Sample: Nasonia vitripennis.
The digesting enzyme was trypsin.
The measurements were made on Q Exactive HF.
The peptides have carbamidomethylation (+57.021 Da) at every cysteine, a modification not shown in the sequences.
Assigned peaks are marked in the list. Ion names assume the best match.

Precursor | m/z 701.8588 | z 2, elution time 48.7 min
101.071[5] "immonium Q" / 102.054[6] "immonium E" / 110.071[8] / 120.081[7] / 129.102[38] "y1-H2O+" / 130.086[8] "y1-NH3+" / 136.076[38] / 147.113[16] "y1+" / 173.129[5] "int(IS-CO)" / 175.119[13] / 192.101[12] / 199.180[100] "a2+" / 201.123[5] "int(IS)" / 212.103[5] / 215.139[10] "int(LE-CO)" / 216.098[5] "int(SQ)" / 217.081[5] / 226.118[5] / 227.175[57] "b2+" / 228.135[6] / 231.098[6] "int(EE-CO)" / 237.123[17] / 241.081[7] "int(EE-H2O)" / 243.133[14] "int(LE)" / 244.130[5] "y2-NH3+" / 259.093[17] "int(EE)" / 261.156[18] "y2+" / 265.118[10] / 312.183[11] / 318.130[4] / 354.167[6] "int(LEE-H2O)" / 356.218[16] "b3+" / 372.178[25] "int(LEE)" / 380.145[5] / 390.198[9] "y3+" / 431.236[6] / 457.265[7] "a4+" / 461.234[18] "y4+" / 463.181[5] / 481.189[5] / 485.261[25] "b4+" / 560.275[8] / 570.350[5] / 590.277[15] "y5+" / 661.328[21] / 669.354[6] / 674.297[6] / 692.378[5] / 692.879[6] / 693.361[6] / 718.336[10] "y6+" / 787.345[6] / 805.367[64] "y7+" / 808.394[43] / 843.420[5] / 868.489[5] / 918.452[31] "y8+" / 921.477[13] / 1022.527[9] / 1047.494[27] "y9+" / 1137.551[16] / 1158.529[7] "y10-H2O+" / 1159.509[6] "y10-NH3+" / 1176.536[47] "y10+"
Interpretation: LLEEISQEAENK
Confidence in the match: very strong
Chemical formula: C59H99N15O24; Calculated mass: 1401.6987 Da; Precursor mass error: +3.1 ppm; Matched intensity: 66%; Cleavages seen: 10 of 11; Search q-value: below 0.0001; Order taken from the database: none